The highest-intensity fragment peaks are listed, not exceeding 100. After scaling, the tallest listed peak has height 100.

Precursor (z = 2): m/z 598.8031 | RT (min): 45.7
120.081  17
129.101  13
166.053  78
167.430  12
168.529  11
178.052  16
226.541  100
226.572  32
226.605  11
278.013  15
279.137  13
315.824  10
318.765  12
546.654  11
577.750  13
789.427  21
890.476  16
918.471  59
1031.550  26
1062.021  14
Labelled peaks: y1 +M(+15.99) 166.053; y2 +L 279.137; b6 789.427; b7 +E 918.471; b8 +L 1031.550; a7 890.476
First choice: LLRDYQELM(+15.99) (likely)

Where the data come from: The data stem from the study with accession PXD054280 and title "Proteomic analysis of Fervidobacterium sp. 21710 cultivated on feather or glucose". The study asks which enzymes the thermophilic anaerobic bacterium Fervidobacterium sp. 21710 uses to degrade chicken feather keratin. Cells were grown with feather or glucose as sole carbon source, and both the cellular proteome and the exoproteome were analysed by label-free shotgun proteomics and compared between feather and glucose cultures. Sample details: organism: Fervidobacterium sp; strain: DSM 21710; genome: CP126500. The sample was digested using trypsin. The instrument used was Orbitrap Exploris 480.